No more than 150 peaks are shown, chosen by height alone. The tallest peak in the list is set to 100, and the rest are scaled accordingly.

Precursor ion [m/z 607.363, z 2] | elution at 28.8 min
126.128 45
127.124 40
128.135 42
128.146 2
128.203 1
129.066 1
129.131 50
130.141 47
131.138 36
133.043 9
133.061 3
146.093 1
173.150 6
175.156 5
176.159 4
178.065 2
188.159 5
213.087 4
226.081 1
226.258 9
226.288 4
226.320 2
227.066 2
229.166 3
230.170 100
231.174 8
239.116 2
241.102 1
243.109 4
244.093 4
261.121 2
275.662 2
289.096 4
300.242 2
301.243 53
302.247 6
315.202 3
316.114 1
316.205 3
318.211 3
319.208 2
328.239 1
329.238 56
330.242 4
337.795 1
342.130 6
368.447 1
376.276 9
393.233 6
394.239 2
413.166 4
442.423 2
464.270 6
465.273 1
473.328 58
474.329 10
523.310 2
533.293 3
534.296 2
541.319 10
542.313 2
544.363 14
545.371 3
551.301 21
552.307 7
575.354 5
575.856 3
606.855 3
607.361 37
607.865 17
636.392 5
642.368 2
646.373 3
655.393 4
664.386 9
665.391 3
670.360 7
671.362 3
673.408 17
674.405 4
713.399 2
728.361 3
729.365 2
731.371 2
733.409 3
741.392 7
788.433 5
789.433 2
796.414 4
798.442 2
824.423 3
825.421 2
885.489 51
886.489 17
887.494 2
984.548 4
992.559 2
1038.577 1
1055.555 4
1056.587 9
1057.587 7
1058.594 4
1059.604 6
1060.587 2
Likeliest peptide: (+229.16)-VPDEAPK(+229.16)
Match probability: 99%
Monoisotopic mass: 1212.7120 Da
Intensity explained: 77%
Cleavages seen: 6 of 6
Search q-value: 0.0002
Source protein: Metalloreductase STEAP3 (STEAP3, Q658P3)
Position in protein: 24-30
Taxon: Homo sapiens
Measured neutral mass: 1212.711 Da
Order not fixed by the main ion series: none
Ions assigned:
mz,ion
230.170,whole tag
473.328,y2
329.238,b1
301.243,a1
885.489,y6
129.131,reporter
130.141,reporter
126.128,reporter
128.135,reporter
127.124,reporter
607.361,p++
131.138,reporter
673.408,y4
607.865,p++ iso1
886.489,y6 iso1
544.363,y3
474.329,y2 iso1
541.319,b3
376.276,y1
231.174,whole tag iso1
741.392,b5
670.360,b4
302.247,a1 iso1
342.130,int. PDE
788.433,y5
413.166,int. PDEA
330.242,b1 iso1
213.087,int. PD
655.393,y4-H2O
674.405,y4 iso1
545.371,y3 iso1
671.362,b4 iso1
642.368,a4
523.310,b3-H2O
789.433,y5 iso1
713.399,a5
887.494,y6 iso2
316.114,int. DEA

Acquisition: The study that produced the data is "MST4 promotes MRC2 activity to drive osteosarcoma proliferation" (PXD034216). Sample source (organism): Homo sapiens. Sample conditions: strain: SaOS-2; material: osteosarcoma cells; tmt mix: MST4 overexpression and empty vector control, three replicates each. Digest: trypsin. Precursors were fragmented using HCD; instrument: Orbitrap Fusion.